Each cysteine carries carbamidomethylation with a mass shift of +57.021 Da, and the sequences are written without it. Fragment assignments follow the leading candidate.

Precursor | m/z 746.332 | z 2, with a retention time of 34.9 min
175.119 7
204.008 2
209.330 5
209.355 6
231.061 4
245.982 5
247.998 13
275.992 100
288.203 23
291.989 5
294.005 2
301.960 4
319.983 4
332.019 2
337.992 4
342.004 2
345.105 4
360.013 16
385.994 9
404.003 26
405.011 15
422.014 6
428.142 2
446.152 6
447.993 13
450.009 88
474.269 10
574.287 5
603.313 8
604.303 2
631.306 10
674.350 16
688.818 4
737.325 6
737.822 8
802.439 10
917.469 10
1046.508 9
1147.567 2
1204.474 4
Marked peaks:
ion	m/z
y1	175.119
y2	288.203
y4	474.269
y5	603.313
y6	674.350
y7	802.439
y8	917.469
y9	1046.508
y10	1147.567
y10++	574.287
y11++	631.306
y12++	688.818
b2	231.061
b3	345.105
b4	446.152
b11	1204.474
b4-H2O	428.142
precursor-H2O++	737.325
precursor-NH3++	737.822
Peptide: DDNTEDKAEGEIR
Posterior probability: 99%
PTMs: none
Theoretical neutral mass: 1490.6485 Da
Matched intensity: 31%
Cleavages seen: 11 of 12
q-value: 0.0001
Source protein: BRI1 kinase inhibitor 1 (BKI1, Q9FMZ0)
Residues: 149-161
Precursor neutral mass: 1490.649 Da
Residues whose order the peaks leave open: G10-E11

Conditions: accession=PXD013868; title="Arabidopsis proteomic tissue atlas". Species of origin: Arabidopsis thaliana. Sample conditions: strain: Columbia-0; genotype: wild type. Digestion was done with trypsin. Acquisition: HCD on Q Exactive HF.